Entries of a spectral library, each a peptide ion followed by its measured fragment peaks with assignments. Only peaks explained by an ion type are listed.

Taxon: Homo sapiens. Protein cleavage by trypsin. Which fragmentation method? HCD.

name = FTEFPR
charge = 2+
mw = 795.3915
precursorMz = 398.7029
"MZ","Abundance","label"
"120.081","999","Imm-F"
"548.283","495","y(4)+"
"419.240","465","y(3)+"
"649.330","365","y(5)+"
"221.128","265","a(2)+"
"255.145","238","y(2)-NH3+"
"175.119","194","y(1)+"
"272.171","171","y(2)+"
"530.272","144","y(4)-H2O+"
"231.114","128","b(2)-H2O+"
"249.123","71","b(2)+"
"158.095","26","y(1)-NH3+"
"402.215","18","y(3)-NH3+"
"360.154","12","b(3)-H2O+"
Confidence: very high, 99%

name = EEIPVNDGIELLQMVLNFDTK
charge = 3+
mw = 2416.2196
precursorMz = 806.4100
"MZ","Abundance","label"
"259.091","999","b(2)+"
"120.081","793","Imm-F"
"737.380","676","y(6)+"
"836.450","675","y(7)+"
"624.296","539","y(5)+"
"1096.513","522","b(10)+"
"1095.547","450","y(9)+"
"147.112","442","y(1)+"
"129.102","392","y(1)-H2O+"
"248.160","389","y(2)+"
"1209.591","381","b(11)+"
"241.081","347","b(2)-H2O+"
"242.149","332","int. LQ"
"510.252","327","y(4)+"
"197.128","310","int. PV"
"231.097","299","a(2)+"
"228.133","293","int. LN"
"568.302","281","b(5)+"
"173.055","259","int. DG"
"130.086","257","y(1)-NH3+"
"596.304","253","y(10)-NH3++"
"363.184","242","y(3)+"
Confidence: very high, 99%

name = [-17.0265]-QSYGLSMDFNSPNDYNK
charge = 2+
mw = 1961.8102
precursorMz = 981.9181
"MZ","Abundance","label"
"419.157","999","b(4)+"
"750.345","507","y(6)+"
"362.135","347","b(3)+"
"837.382","323","y(7)+"
"1431.599","288","y(12)+"
"1213.518","272","y(10)+"
"136.076","248","Imm-Y"
"601.262","216","b(6)-H2O+"
"951.418","202","y(8)+"
"619.274","181","b(6)+"
"532.245","152","b(5)+"
"261.157","145","y(2)+"
"424.220","79","y(3)+"
"147.113","72","y(1)+"
"344.123","72","b(3)-H2O+"
"504.248","67","a(5)+"
"129.103","52","y(1)-H2O+"
"258.147","46","int. GLS"
"240.135","45","int. GLS-H2O"
Confidence: very high, 99%